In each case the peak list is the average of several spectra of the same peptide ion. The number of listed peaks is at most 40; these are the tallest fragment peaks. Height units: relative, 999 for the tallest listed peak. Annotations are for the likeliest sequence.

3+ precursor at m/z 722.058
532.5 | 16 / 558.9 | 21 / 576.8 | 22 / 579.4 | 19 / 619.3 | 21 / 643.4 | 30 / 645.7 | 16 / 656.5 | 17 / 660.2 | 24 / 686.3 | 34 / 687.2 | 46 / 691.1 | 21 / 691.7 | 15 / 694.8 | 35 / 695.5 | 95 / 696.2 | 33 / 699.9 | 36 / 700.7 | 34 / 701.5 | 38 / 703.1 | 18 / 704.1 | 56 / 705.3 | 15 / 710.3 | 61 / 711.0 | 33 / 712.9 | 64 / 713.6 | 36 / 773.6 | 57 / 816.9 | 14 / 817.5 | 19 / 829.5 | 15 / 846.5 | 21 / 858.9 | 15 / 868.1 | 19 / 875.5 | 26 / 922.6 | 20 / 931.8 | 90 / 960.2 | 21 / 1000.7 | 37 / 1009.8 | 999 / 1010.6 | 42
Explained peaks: 643.4 -> b11^2+; 773.6 -> b13^2+ +LM(+15.99); 931.8 -> b16^2+ +STQ; 960.2 -> b17^2+ +G; 1009.8 -> b18^2+ or b9
Peptide call: HHAQLLPLVFELM(+15.99)STQGVK
ID confidence: 0.90
Modified residues: oxidation on M13
Share of listed intensity explained: 53%
Cleavages seen: 4 of 18
Source protein: Probable importin subunit beta-4 (kap123, O60100)
Protein positions: 421-439
Species: Schizosaccharomyces pombe

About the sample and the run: Biological source: Schizosaccharomyces pombe. Method used for fragmentation: CID. Fragment m/z values are accurate only to about 0.5.